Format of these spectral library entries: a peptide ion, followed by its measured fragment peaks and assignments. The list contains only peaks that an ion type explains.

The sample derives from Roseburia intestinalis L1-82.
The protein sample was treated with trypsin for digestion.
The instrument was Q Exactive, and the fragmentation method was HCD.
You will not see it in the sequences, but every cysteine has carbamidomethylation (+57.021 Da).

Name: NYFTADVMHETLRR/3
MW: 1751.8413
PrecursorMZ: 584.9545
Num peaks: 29
136.076 80 immonium Y
175.119 43 y1
187.144 14 internal-TL-CO
197.129 5 internal-TL-H2O
215.139 7 internal-TL
221.128 5 internal-FT-CO
249.123 6 internal-FT
250.118 100 a2
260.103 8 b2-H2O
261.087 4 b2-NH3
278.113 13 b2
288.119 8 internal-TAD
406.231 9 y6 2+
425.180 7 b3
471.751 6 y7 2+
521.284 44 y8 2+
545.352 6 y4
578.798 17 y9 2+
614.317 25 y10 2+
655.836 5 y11-H2O 2+
656.328 6 y11-NH3 2+
657.370 5 y5-NH3
664.840 67 y11 2+
729.369 11 y12-H2O 2+
729.864 14 y12-NH3 2+
738.374 95 y12 2+
819.904 6 y13 2+
820.406 7 y13 2+ isotope
925.465 6 y7-NH3
P(correct): 99%